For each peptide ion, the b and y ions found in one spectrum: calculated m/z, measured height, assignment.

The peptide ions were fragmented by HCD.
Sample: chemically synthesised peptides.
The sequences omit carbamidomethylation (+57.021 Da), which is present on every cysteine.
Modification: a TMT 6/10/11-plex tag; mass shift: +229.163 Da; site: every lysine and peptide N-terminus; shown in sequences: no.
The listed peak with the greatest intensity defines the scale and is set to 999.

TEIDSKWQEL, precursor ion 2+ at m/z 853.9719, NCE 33
132.1019 ... 20 y1
331.2179 ... 230 b1
389.2031 ... 20 y3
460.2605 ... 420 b2
566.8344 ... 380 b6(2+)
573.3445 ... 150 b3
575.2824 ... 10 y4
659.8740 ... 380 b7(2+)
688.3715 ... 859 b4
723.9033 ... 719 b8(2+)
775.4035 ... 120 b5
788.4246 ... 999 b9(2+)
932.5403 ... 60 y5
1019.5723 ... 480 y6
1132.6614 ... 30 b6
1134.5992 ... 150 y7
1247.6833 ... 90 y8
1318.7407 ... 20 b7
1376.7260 ... 90 y9

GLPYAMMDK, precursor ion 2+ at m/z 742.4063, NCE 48
287.1917 ... 999 b1
376.2757 ... 290 y1
400.2757 ... 350 b2
491.3027 ... 50 y2
497.3285 ... 30 b3
622.3431 ... 50 y3
660.3918 ... 70 b4
731.4290 ... 40 b5
753.3837 ... 30 y4
824.4208 ... 20 y5

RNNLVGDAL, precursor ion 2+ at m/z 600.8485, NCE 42
132.1019 ... 150 y1
203.1390 ... 110 y2
364.2242 ... 250 b4(2+)
386.2713 ... 50 b1
413.7585 ... 120 b5(2+)
442.2692 ... 100 b6(2+)
499.7827 ... 999 b7(2+)
535.3012 ... 40 b8(2+)
614.3572 ... 100 b3
727.4412 ... 100 b4
826.5096 ... 20 b5
883.5311 ... 20 b6
998.5580 ... 120 b7

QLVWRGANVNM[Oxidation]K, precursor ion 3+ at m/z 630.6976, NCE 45
358.2288 ... 839 b1
376.2757 ... 430 y1
456.7845 ... 60 b5(2+)
471.3128 ... 849 b2
485.2952 ... 30 b6(2+)
520.8138 ... 40 b7(2+)
523.3112 ... 10 y2
570.3813 ... 999 b3
577.8352 ... 220 b8(2+)
627.3694 ... 70 b9(2+)
637.3541 ... 20 y3
684.3909 ... 140 b10(2+)
756.4606 ... 260 b4
912.5617 ... 20 b5
1040.6202 ... 20 b7
1154.6632 ... 80 b8
1253.7316 ... 20 b9
1367.7745 ... 30 b10
1514.8099 ... 190 b11

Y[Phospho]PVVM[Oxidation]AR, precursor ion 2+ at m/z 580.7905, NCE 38
175.1190 ... 849 y1
246.1561 ... 320 y2
344.6942 ... 20 y6(2+)
393.1915 ... 50 y3
473.1999 ... 999 b1
492.2599 ... 40 y4
570.2526 ... 60 b2
669.3210 ... 749 b3
688.3810 ... 230 y6
768.3895 ... 849 b4
915.4249 ... 80 b5

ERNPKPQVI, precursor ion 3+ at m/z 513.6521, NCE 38
132.1019 ... 277 y1
231.1703 ... 389 y2
258.1606 ... 777 b2(2+)
315.1821 ... 722 b3(2+)
359.2128 ... 222 b1
363.7084 ... 111 b4(2+)
456.2816 ... 999 y4
515.3139 ... 111 b2
542.3374 ... 944 b5(2+)
590.8718 ... 389 y8(2+)
629.3568 ... 167 b3
654.8931 ... 666 b7(2+)
704.4272 ... 111 b8(2+)
726.4096 ... 222 b4
910.5923 ... 222 y6

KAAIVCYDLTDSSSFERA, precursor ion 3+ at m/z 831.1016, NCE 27
294.2177 ... 40 b1(2+)
329.7362 ... 40 b2(2+)
365.2548 ... 130 b3(2+)
421.7968 ... 390 b4(2+)
471.3311 ... 350 b5(2+)
551.3464 ... 440 b6(2+)
609.2991 ... 50 y5
632.8781 ... 170 b7(2+)
690.3915 ... 999 b8(2+)
696.3311 ... 70 y6
746.9335 ... 400 b9(2+)
783.3632 ... 330 y7
797.4574 ... 220 b10(2+)
842.5864 ... 80 b4
854.9708 ... 420 b11(2+)
941.6548 ... 60 b5
942.0029 ... 50 b13(2+)
999.4378 ... 260 y9
1112.5219 ... 210 y10
1123.5743 ... 70 b16(2+)
1227.5488 ... 180 y11
1390.6121 ... 100 y12
1550.6428 ... 90 y13

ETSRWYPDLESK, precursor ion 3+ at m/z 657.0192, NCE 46
352.2004 ... 767 b4(2+)
359.2128 ... 660 b1
376.2757 ... 518 y1
445.2401 ... 89 b5(2+)
459.2607 ... 36 y6(2+)
460.2605 ... 428 b2
463.3078 ... 999 y2
526.7718 ... 107 b6(2+)
547.2925 ... 410 b3
575.2982 ... 54 b7(2+)
592.3503 ... 500 y3
632.8116 ... 820 b8(2+)
689.3536 ... 71 b9(2+)
703.3936 ... 178 b4
705.4344 ... 696 y4
753.8749 ... 54 b10(2+)
755.3986 ... 36 y10(2+)
805.9224 ... 54 y11(2+)
820.4614 ... 321 y5
889.4730 ... 54 b5
917.5141 ... 571 y6
1052.5363 ... 36 b6
1080.5775 ... 89 y7
1264.6160 ... 214 b8
1266.6567 ... 54 y8
1377.7001 ... 18 b9

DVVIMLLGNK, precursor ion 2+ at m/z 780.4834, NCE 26
345.1971 ... 320 b1
376.2757 ... 240 y1
444.2656 ... 480 b2
490.3187 ... 559 y2
543.3340 ... 619 b3
547.3401 ... 999 y3
656.4180 ... 599 b4
660.4242 ... 500 y4
773.5082 ... 440 y5
787.4586 ... 400 b5
900.5426 ... 529 b6
904.5488 ... 500 y6
1013.6266 ... 519 b7
1017.6328 ... 400 y7
1070.6481 ... 170 b8
1116.7012 ... 270 y8
1184.6910 ... 70 b9
1215.7697 ... 100 y9

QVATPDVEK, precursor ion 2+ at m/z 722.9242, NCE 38
358.2288 ... 839 b1
376.2757 ... 999 y1
457.2972 ... 460 b2
505.3183 ... 280 y2
528.3343 ... 490 b3
604.3867 ... 420 y3
629.3820 ... 480 b4
816.4664 ... 759 y5
841.4617 ... 240 b6
917.5141 ... 220 y6
988.5513 ... 290 y7
1069.5728 ... 120 b8
1087.6196 ... 170 y8

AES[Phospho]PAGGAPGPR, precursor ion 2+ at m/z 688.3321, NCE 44
175.1190 ... 240 y1
272.1717 ... 170 y2
301.2073 ... 769 b1
329.1932 ... 50 y3
426.2459 ... 669 y4
430.2499 ... 669 b2
497.2831 ... 100 y5
554.3045 ... 120 y6
611.3260 ... 220 y7
682.3631 ... 120 y8
694.3010 ... 20 b4
779.4158 ... 999 y9
879.3811 ... 20 b7

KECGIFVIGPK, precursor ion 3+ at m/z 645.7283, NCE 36
237.1679 ... 70 y2(2+)
265.6786 ... 20 y3(2+)
294.2177 ... 20 b1(2+)
358.7390 ... 50 b2(2+)
376.2757 ... 140 y1
438.7543 ... 60 b3(2+)
467.2650 ... 260 b4(2+)
473.3285 ... 330 y2
523.8071 ... 519 b5(2+)
530.3500 ... 709 y3
587.4281 ... 20 b1
597.3413 ... 999 b6(2+)
643.4340 ... 420 y4
646.8755 ... 619 b7(2+)
703.4175 ... 150 b8(2+)
716.4707 ... 20 b2
731.9282 ... 90 b9(2+)
742.5024 ... 130 y5
876.5013 ... 10 b3
933.5228 ... 60 b4
1002.6549 ... 10 y7
1046.6069 ... 90 b5
1059.6764 ... 20 y8
1193.6753 ... 110 b6
1292.7437 ... 80 b7
1405.8278 ... 40 b8
1462.8492 ... 20 b9

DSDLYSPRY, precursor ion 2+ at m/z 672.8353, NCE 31
182.0812 ... 20 y1
338.1823 ... 10 y2
345.1971 ... 210 b1
432.2292 ... 50 b2
435.2350 ... 140 y3
522.2671 ... 80 y4
547.2561 ... 999 b3
582.2983 ... 410 b8(2+)
660.3402 ... 390 b4
685.3304 ... 80 y5
798.4145 ... 769 y6
823.4035 ... 370 b5
910.4355 ... 460 b6
913.4414 ... 40 y7
1000.4734 ... 260 y8
1007.4883 ... 20 b7